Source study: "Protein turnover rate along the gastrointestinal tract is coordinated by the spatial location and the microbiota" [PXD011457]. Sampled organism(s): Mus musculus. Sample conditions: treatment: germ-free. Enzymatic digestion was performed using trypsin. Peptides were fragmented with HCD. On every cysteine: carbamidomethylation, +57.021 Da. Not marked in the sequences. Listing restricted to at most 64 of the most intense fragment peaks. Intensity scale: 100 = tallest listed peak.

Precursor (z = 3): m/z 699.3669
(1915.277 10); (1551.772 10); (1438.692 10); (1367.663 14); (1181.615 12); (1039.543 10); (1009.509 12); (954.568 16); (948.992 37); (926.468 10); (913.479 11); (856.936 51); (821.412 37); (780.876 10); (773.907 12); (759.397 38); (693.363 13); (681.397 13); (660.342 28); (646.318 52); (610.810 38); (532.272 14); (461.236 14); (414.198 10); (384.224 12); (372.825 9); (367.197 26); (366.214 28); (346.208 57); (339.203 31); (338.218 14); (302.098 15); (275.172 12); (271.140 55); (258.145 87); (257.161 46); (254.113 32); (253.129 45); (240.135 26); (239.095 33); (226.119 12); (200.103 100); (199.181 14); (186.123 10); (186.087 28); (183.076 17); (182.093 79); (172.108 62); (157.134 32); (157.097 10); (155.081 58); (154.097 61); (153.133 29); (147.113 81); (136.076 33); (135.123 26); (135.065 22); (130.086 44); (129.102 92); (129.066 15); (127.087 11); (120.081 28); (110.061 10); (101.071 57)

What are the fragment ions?
147.11 → y(1)
275.17 → y(2)
346.21 → y(3)
461.24 → y(4)
532.27 → y(5)
646.32 → y(6)
759.40 → y(7)
821.41 → y(15)++
856.94 → y(16)++
913.48 → y(17)++
948.99 → y(18)++
200.10 → b(2)
271.14 → b(3)
384.22 → b(4)
129.10 → y(1)-H2O
130.09 → y(1)-NH3
257.16 → y(2)-H2O
258.15 → y(2)-NH3
1181.62 → y(11)-H2O
182.09 → b(2)-H2O
183.08 → b(2)-NH3
253.13 → b(3)-H2O
254.11 → b(3)-NH3
366.21 → b(4)-H2O
367.20 → b(4)-NH3
610.81 → b(12)-H2O++
660.34 → b(13)-H2O++
773.91 → b(15)-H2O++
101.07 → a(1)
172.11 → a(2)
693.36 → precursor-H2O+++
129.07 → internal-AG
186.09 → internal-NA
414.20 → internal-LNAD

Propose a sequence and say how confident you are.
- QAALAGNDRNINVLNADAQK, 99%

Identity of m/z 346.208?
Identity of m/z 346.208: y(3) - the last 3 residues (AQK), charge 1+.

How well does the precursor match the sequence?
The computed m/z is 699.3663; the error is therefore +0.9 ppm.

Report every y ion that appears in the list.
y1, y2, y3, y4, y5, y6, y7, y15, y16, y17 and y18.